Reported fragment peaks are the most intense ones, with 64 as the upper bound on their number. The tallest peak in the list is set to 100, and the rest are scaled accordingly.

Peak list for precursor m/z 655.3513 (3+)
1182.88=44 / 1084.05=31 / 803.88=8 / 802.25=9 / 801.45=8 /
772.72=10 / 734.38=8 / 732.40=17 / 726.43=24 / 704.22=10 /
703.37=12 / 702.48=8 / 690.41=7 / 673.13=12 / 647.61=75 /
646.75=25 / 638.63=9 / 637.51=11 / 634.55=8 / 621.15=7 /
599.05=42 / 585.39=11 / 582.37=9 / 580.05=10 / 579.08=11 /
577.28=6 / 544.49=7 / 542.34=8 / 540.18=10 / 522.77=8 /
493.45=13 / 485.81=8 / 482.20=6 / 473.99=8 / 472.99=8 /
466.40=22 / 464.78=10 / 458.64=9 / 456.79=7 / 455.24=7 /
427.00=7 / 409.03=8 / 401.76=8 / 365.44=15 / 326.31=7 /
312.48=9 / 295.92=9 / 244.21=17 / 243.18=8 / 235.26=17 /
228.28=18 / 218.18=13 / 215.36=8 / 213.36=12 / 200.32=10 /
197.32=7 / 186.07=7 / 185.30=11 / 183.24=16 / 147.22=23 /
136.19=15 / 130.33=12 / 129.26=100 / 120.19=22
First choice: KELSVMNSEELISFPLK
P(correct): 75%
Lower-ranked matches: ARTRPPEGYDTVTLYPK [5%]; something else [20%]
Different peptides fit this precursor.
Neutral mass: 1963.032 Da
Fragment matches (first sequence):
mz,ion
120.19,immonium F
129.26,y1-H2O or b2^2
147.22,y1
243.18,y2-NH3
401.76,b7^2
802.25,b7

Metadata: Origin (species): Mus musculus. Experimental condition: material: retina; genotype: RhoP23H/WT heterozygous; health: retinitis pigmentosa model (autosomal dominant). The proteins had been digested by trypsin. The mass spectrometer used was Orbitrap Fusion Lumos, with HCD as the fragmentation method. Low-resolution MS/MS; allow 0.5 m/z on fragment masses.